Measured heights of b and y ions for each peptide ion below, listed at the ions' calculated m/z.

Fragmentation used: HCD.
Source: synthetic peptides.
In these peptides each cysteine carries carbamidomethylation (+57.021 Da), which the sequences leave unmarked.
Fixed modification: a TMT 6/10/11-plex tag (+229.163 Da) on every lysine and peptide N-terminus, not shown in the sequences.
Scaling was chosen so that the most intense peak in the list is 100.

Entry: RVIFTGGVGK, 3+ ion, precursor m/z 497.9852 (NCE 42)
193.639[26] [b1²⁺]
243.174[10] [b2²⁺]
266.686[1] [y3²⁺]
299.716[10] [b3²⁺]
373.250[7] [b4²⁺]
376.276[16] [y1]
386.271[11] [b1]
423.774[5] [b5²⁺]
433.297[100] [y2]
452.284[10] [b6²⁺]
480.795[15] [b7²⁺]
485.340[4] [b2]
530.329[3] [b8²⁺]
532.366[9] [y3]
558.840[2] [b9²⁺]
589.387[11] [y4]
598.424[5] [b3]
646.409[22] [y5]
745.492[2] [b4]
747.456[8] [y6]
894.525[2] [y7]
903.561[2] [b6]
960.583[8] [b7]
1116.673[1] [b9]

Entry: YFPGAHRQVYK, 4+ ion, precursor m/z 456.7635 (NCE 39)
353.880[5] [y6³⁺]
376.276[43] [y1]
393.234[100] [b1]
396.215[4] [b8³⁺]
428.917[6] [y9³⁺]
451.740[1] [b6²⁺]
461.787[12] [y5²⁺]
529.790[9] [b7²⁺]
530.317[30] [y6²⁺]
539.339[27] [y2]
540.302[76] [b2]
565.835[20] [y7²⁺]
593.820[8] [b8²⁺]
594.346[64] [y8²⁺]
637.355[4] [b3]
638.407[7] [y3]
642.872[24] [y9²⁺]
694.376[14] [b4]
716.407[3] [y10²⁺]
765.413[6] [b5]
766.466[7] [y4]

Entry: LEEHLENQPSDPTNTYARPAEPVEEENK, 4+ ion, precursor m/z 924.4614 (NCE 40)
343.254[11] [b1]
369.703[77] [b4²⁺]
376.276[20] [y1]
426.245[14] [b5²⁺]
472.297[28] [b2]
490.319[12] [y2]
490.766[17] [b6²⁺]
547.788[20] [b7²⁺]
601.339[100] [b3]
611.817[6] [b8²⁺]
619.361[10] [y3]
738.398[60] [b4]
748.404[9] [y4]
799.423[2] [y12²⁺]
851.482[14] [b5]
860.423[5] [b13²⁺]
877.446[10] [y5]
880.954[4] [y13²⁺]
931.478[4] [y14²⁺]
976.515[2] [y6]
980.525[10] [b6]
988.500[4] [y15²⁺]
1039.024[3] [y16²⁺]
1073.568[21] [y7]
1087.550[35] [y17²⁺]
1094.568[9] [b7]
1145.063[2] [y18²⁺]
1202.610[3] [y8]
1222.627[3] [b8]
1237.106[5] [y20²⁺]
1370.700[9] [y10]

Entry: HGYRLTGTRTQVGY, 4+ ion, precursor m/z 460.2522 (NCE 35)
182.081[58] [y1]
184.118[5] [b1²⁺]
239.103[26] [y2]
367.229[3] [b1]
372.211[8] [b4²⁺]
424.251[2] [b2]
424.577[10] [b9³⁺]
458.260[14] [b10³⁺]
479.277[1] [b6²⁺]
500.946[100] [b11³⁺]
507.788[1] [b7²⁺]
533.969[11] [b12³⁺]
552.976[51] [b13³⁺]
558.312[3] [b8²⁺]
587.314[1] [b3]
686.886[4] [b10²⁺]
736.386[2] [y13²⁺]
743.415[2] [b4]
750.915[4] [b11²⁺]

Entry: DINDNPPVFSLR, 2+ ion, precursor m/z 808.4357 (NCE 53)
175.119[37] [y1]
288.203[7] [y2]
345.197[100] [b1]
375.235[4] [y3]
458.281[17] [b2]
522.303[4] [y4]
572.324[17] [b3]
621.372[1] [y5]
687.351[44] [b4]
718.425[3] [y6]
801.394[19] [b5]
815.477[5] [y7]
929.520[2] [y8]

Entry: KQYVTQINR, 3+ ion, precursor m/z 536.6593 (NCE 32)
175.119[66] [y1]
294.218[18] [b1²⁺]
358.247[23] [b2²⁺]
402.246[17] [y3]
439.779[40] [b3²⁺]
489.313[42] [b4²⁺]
530.305[11] [y4]
539.837[43] [b5²⁺]
603.866[100] [b6²⁺]
631.352[36] [y5]
660.408[36] [b7²⁺]
717.429[65] [b8²⁺]
730.421[31] [y6]
893.484[21] [y7]
1021.543[25] [y8]

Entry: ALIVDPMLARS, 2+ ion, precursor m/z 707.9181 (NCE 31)
106.050[3] [y1]
301.207[8] [b1]
414.291[10] [b2]
527.375[9] [b3]
626.444[5] [b4]
655.397[7] [b10²⁺]
674.365[100] [y6]
741.471[80] [b5]
789.392[2] [y7]
888.461[3] [y8]
969.564[3] [b7]
1001.545[3] [y9]
1114.629[3] [y10]

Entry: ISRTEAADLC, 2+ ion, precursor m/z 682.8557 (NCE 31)
179.048[16] [y1]
292.133[4] [y2]
343.254[2] [b1]
408.742[6] [b5²⁺]
444.261[2] [b6²⁺]
479.780[3] [b7²⁺]
537.293[100] [b8²⁺]
593.835[17] [b9²⁺]
1073.579[2] [b8]

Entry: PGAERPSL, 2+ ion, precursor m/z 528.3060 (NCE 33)
219.134[3] [y2]
316.187[40] [y3]
370.716[100] [b5²⁺]
384.244[5] [b2]
419.243[4] [b6²⁺]
455.282[19] [b3]
462.759[25] [b7²⁺]
584.324[30] [b4]
601.330[7] [y5]
672.367[3] [y6]
729.389[10] [y7]
740.425[7] [b5]

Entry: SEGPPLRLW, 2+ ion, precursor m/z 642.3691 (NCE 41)
205.097[11] [y1]
317.202[15] [b1]
318.181[5] [y2]
446.245[28] [b2]
474.282[5] [y3]
483.782[27] [b7²⁺]
503.266[100] [b3]
540.324[3] [b8²⁺]
587.366[1] [y4]
600.319[17] [b4]
684.419[5] [y5]
697.372[4] [b5]
781.472[16] [y6]
810.456[16] [b6]
838.493[38] [y7]
967.536[7] [y8]